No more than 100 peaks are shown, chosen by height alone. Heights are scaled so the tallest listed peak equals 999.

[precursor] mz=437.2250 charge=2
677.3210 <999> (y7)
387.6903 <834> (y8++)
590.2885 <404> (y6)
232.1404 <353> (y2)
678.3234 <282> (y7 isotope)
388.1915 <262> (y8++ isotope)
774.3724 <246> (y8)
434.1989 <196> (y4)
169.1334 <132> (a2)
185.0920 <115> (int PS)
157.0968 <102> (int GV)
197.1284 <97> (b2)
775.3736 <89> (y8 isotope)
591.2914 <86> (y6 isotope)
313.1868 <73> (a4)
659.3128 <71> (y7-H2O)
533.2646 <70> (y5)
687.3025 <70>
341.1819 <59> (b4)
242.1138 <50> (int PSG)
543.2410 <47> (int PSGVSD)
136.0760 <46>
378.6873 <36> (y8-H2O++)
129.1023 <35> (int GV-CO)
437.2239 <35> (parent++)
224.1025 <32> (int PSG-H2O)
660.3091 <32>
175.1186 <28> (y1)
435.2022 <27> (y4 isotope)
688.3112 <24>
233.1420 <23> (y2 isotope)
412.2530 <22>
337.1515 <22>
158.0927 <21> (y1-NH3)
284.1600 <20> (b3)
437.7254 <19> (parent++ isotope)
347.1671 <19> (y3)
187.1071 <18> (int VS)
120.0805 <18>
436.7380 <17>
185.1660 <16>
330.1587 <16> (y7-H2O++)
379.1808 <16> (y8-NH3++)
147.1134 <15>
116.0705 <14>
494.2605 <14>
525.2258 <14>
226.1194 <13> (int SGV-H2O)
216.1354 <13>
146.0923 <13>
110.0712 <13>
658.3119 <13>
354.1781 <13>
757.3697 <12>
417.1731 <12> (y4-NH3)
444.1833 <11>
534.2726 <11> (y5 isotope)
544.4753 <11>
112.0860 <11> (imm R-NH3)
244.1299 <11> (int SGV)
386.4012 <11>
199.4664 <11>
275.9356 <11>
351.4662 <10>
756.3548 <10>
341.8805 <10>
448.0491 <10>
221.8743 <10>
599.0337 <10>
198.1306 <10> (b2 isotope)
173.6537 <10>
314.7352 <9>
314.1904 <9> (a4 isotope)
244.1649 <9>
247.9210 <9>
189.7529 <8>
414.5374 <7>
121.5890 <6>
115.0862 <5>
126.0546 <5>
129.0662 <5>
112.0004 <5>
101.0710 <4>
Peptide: VPSGVSDGR, almost certain, 99%
Elemental formula: C35H60N12O14; Error: +0.3 ppm; Bond coverage: 8 of 8; Residues whose order the peaks leave open: none

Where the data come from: Experimental condition: run type: standard. Fragmentation type: HCD. The peptides are synthetic standards.